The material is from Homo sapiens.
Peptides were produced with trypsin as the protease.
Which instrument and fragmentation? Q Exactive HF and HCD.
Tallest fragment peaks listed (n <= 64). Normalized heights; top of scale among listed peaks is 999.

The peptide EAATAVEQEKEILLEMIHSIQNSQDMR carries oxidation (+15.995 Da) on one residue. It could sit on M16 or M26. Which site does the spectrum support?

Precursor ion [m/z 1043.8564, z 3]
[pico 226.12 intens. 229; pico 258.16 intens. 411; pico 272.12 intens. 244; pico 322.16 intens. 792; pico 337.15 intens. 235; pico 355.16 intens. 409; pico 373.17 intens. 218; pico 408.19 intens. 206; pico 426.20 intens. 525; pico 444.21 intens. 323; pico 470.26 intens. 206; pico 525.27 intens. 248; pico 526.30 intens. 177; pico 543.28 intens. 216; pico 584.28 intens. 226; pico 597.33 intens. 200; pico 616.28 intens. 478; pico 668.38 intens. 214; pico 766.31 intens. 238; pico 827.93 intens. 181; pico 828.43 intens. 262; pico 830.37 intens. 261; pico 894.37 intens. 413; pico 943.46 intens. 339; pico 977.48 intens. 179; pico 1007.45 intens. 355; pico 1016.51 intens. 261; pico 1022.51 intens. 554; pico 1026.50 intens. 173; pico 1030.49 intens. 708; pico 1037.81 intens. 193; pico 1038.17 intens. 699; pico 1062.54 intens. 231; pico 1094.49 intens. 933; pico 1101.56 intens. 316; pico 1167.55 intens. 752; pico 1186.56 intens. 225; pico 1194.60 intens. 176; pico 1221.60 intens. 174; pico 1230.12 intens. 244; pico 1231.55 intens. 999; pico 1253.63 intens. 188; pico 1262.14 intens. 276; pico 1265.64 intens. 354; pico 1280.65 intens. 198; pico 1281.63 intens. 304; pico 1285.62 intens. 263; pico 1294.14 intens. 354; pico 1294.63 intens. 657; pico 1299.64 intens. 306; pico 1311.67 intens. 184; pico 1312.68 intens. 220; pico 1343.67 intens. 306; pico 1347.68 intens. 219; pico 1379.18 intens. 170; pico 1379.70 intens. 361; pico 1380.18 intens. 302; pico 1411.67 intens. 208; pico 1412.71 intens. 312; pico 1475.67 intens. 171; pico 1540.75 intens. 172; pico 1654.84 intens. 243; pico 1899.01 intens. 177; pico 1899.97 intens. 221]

The evidence from y2 at 322.16, y9 at 1094.49 and y10 at 1231.55 fits M26 and not M16. The peptide is EAATAVEQEKEILLEMIHSIQNSQDM(+15.99)R; the site is M26.

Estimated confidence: fairly confident, 90%
Matched peaks: 1231.55 = y10, 1094.49 = y9, 322.16 = y2, 1167.55 = y10-CH4SO, 1030.49 = y9-CH4SO, 1038.17 = precursor-NH3+++, 1294.63 = y21++ isotope, 1022.51 = precursor-CH4SO+++, 426.20 = b5-H2O, 616.28 = y10++, 894.37 = y7, 258.16 = y2-CH4SO, 355.16 = b4-H2O, 1007.45 = y8, 1294.14 = y21++, 943.46 = y8-CH4SO, 444.21 = b5, 1412.71 = b13, 1299.64 = b12, 1343.67 = y22++, 1281.63 = b12-H2O, 1285.62 = y21-NH3++, 828.43 = b15++ isotope, 830.37 = y7-CH4SO, 525.27 = b6-H2O, 272.12 = b3, 1654.84 = b15, 766.31 = y6, 584.28 = y10-CH4SO++, 1186.56 = b11, 373.17 = b4, 543.28 = b6, 1411.67 = y12-CH4SO, 827.93 = b15++, 1475.67 = y12, 1379.18 = y23++